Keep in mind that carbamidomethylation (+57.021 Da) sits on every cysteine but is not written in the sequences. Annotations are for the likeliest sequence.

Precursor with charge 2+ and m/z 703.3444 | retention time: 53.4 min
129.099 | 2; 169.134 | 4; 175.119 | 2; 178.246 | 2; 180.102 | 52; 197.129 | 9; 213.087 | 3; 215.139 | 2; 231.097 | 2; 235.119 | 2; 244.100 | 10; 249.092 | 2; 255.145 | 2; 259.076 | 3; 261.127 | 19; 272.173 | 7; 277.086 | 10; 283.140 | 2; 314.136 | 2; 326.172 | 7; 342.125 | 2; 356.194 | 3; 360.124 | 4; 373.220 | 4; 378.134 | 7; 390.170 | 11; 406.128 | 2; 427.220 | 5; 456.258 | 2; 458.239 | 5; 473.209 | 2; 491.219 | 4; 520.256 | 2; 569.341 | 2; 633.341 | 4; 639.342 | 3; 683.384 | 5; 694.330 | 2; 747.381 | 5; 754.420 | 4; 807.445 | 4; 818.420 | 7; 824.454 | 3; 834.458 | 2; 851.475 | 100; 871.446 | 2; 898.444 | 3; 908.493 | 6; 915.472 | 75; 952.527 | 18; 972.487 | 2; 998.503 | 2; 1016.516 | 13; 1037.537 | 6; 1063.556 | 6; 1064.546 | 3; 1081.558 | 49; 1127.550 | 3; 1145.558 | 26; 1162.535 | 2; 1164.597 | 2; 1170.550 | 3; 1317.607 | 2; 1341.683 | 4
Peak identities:
175.119  y1
197.129  b2-CH4SO
255.145  y2-NH3
261.127  b2
272.173  y2
283.140  internal PAN
326.172  b3-CH4SO
356.194  y3-NH3
360.124  internal M(ox)ET-H2O
373.220  y3
378.134  internal M(ox)ET
390.170  b3
427.220  b4-CH4SO
456.258  y4-CH4SO
458.239  y8++
473.209  b4-H2O
491.219  b4
520.256  y4
569.341  y5-CH4SO
633.341  y5
683.384  y6-CH4SO
747.381  y6
754.420  y7-CH4SO
818.420  y7
851.475  y8-CH4SO
898.444  y8-NH3
915.472  y8
952.527  y9-CH4SO
998.503  y9-H2O
1016.516  y9
1127.550  y10-H2O
1145.558  y10
Top hit: LM(ox)ETPANLM(ox)TPR
Est. probability: 99%
Chemical formula: C58H100N16O20S2
Calculated monoisotopic mass: 1404.6741 Da
Explained intensity: 64%
Bonds covered: 10 of 11
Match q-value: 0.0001
Precursor neutral mass: 1404.674 Da
Order taken from the database: L1-M2

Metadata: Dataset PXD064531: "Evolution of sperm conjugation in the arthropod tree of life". Recorded for this sample: organism: Cuerna striata; material: spermatostyles (pooled from several males); extract: SDS-PAGE gel slice, in-gel tryptic digest; fraction: gel slice 3. The protein sample was treated with trypsin for digestion. Measured on Orbitrap Fusion Lumos.